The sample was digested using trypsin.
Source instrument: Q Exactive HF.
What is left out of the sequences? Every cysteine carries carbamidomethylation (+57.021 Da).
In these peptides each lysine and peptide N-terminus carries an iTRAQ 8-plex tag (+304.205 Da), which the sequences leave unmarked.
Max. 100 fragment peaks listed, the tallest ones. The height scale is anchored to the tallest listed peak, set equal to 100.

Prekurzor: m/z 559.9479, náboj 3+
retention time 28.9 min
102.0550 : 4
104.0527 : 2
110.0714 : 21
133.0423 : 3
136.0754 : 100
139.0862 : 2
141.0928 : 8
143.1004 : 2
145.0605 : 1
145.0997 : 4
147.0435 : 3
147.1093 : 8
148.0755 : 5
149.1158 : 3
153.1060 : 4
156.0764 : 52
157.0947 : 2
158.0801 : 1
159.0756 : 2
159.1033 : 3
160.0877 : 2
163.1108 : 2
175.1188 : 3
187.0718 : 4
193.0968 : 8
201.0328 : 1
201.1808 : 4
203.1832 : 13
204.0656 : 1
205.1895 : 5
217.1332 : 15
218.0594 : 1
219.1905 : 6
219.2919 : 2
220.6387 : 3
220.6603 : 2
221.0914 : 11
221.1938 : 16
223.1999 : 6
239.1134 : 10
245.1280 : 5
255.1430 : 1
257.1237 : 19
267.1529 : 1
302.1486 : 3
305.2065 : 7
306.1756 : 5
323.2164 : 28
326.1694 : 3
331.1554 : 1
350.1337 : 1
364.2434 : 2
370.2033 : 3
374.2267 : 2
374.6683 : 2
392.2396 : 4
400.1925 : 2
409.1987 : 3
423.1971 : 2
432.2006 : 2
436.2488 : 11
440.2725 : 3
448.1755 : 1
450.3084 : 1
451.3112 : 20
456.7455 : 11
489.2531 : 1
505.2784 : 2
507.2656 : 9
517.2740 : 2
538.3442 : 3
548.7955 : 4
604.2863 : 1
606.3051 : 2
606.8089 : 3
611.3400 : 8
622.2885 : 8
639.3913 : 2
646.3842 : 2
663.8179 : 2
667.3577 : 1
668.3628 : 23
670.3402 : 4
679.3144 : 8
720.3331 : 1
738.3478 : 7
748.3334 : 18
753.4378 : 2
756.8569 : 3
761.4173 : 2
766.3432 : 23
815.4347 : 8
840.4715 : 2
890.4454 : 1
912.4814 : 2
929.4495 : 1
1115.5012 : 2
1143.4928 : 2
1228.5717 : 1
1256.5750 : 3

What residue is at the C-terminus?
Residue: lysine (K).

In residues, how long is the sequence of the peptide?
10 residues long.

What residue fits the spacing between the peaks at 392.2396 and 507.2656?
The observed gap, 115.0260, agrees with the residue mass of aspartate (D), 115.0269.

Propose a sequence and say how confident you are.
SDN(+0.98)GSPFGCK
Match probability: 0.99

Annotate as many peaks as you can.
451.3112 [y1+]; 611.3400 [y2+]; 306.1756 [y2++]; 668.3628 [y3+]; 815.4347 [y4+]; 912.4814 [y5+]; 456.7455 [y5++]; 392.2396 [b1+]; 507.2656 [b2+]; 622.2885 [b3+]; 679.3144 [b4+]; 766.3432 [b5+]; 326.1694 [y3-NH3++]; 489.2531 [b2-H2O+]; 604.2863 [b3-H2O+]; 748.3334 [b5-H2O+]; 364.2434 [a1+]; 738.3478 [a5+]; 302.1486 [int(PFG)]; 133.0423 [Imm-C(cam)]; 305.2065 [whole tag]